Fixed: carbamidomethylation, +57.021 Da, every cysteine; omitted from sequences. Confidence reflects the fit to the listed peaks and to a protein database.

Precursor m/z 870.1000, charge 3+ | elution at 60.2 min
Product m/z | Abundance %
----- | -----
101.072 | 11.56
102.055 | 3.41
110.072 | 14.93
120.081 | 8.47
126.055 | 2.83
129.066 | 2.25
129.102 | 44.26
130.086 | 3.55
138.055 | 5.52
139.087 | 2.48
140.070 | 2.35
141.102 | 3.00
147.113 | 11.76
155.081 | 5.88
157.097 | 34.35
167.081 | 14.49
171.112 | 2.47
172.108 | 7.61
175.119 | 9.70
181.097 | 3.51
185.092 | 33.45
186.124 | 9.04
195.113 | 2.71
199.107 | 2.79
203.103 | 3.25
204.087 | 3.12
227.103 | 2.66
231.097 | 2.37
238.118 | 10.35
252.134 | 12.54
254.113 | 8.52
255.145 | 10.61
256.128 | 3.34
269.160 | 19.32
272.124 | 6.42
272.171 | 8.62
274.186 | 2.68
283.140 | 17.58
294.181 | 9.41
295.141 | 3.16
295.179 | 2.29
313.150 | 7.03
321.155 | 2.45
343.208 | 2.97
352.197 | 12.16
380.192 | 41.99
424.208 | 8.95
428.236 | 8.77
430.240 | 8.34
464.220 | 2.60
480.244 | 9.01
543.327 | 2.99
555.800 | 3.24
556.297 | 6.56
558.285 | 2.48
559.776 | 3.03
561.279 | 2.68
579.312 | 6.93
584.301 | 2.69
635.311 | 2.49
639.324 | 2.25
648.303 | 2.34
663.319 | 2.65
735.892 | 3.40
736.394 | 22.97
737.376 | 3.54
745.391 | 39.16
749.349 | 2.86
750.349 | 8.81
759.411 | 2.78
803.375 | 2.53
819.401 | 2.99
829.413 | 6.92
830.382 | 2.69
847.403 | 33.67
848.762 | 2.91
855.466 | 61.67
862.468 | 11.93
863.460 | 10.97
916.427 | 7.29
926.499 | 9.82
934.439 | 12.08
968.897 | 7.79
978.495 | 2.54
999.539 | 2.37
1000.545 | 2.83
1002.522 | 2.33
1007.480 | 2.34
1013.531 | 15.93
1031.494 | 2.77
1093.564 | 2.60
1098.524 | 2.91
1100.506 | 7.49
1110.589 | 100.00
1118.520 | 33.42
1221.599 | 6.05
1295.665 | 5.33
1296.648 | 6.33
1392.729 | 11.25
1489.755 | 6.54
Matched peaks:
y1	175.119
y2	272.171
y3	343.208
y3^2	172.108
y4	430.240
y5	543.327
y8	855.466
y8^2	428.236
y9	926.499
y10	1013.531
y11	1110.589
y11^2	555.800
y13	1295.665
y14	1392.729
y15^2	745.391
b2	185.092
b3	272.124
b11	1118.520
b15^2	749.349
y2-NH3	255.145
y11-NH3	1093.564
y17-NH3^2	829.413
b2-H2O	167.081
b3-H2O	254.113
b11-H2O	1100.506
b13-NH3^2	648.303
a2	157.097
internal PG	155.081
internal PT-CO	171.112
internal PT-H2O	181.097
internal PP	195.113
internal PT	199.107
internal PSA-H2O	238.118
internal PPG	252.134
internal PSA	256.128
internal GQP	283.140
internal QPS-H2O	295.141
internal QPS	313.150
internal GQPP	380.192
internal PSPPT	480.244
internal PPTQH	561.279
internal PSQLSA	584.301
immonium Q	101.072
immonium H	110.072
y11^2 13C	556.297
Ranking:
1. SPSPPTQHTGQPPGQPSAPSQLSAPR isolated at M+1 (0.90)
Modified residues: none; Formula: C111H175N35O38; Calculated mass: 2606.2837 Da; Matched intensity: 63%; Backbone bonds with an ion: 14 of 25; From protein: Rho GTPase-activating protein 17 (ARHGAP17, Q68EM7); Position in protein: 674-699; Protein's organism: Homo sapiens

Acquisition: Taxonomy: Homo sapiens. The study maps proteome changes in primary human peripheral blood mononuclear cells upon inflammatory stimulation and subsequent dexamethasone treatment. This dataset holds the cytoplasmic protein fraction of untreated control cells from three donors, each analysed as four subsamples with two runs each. Cleavage enzyme: trypsin. Fragmentation by HCD.